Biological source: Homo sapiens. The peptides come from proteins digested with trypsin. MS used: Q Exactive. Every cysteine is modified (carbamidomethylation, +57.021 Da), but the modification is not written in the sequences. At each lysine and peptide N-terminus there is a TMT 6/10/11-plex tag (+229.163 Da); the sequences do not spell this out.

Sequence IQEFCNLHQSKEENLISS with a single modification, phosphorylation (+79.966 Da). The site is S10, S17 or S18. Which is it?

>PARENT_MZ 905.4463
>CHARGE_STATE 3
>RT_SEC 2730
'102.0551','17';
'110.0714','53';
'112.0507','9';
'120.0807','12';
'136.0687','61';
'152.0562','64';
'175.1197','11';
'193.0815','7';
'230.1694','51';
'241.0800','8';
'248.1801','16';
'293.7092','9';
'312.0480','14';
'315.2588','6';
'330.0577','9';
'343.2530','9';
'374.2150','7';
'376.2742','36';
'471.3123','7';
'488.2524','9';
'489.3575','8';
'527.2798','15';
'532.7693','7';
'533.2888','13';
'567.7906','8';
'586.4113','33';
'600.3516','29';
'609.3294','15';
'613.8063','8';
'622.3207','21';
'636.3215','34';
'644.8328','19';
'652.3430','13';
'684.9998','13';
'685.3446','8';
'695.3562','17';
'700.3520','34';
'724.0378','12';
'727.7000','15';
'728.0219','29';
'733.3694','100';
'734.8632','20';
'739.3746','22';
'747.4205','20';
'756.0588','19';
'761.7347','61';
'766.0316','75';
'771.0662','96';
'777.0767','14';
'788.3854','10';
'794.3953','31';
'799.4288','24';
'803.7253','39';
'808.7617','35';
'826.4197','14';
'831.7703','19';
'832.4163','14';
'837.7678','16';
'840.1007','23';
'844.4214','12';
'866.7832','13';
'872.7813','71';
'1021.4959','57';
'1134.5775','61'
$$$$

Judged by y2 at 193.0815 and y5 at 533.2888, the fit is to S10 and not to S17. y2 at 193.0815 and y5 at 533.2888: consistent with S10, not with S18. IQEFCNLHQS(ph)KEENLISS, with S10 as the site.

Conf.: secure, 99%
Peak identities: 102.0551 is imm. E, 110.0714 is imm. H, 120.0807 is imm. F, 193.0815 is y2, 230.1694 is intact tag, 315.2588 is a1, 343.2530 is b1, 471.3123 is b2, 533.2888 is y5, 600.3516 is b3, 609.3294 is y9-98^2, 636.3215 is b8^2, 700.3520 is b9^2, 734.8632 is b10-98^2, 747.4205 is b4, 872.7813 is p-98^3, 1021.4959 is b6, 1134.5775 is b7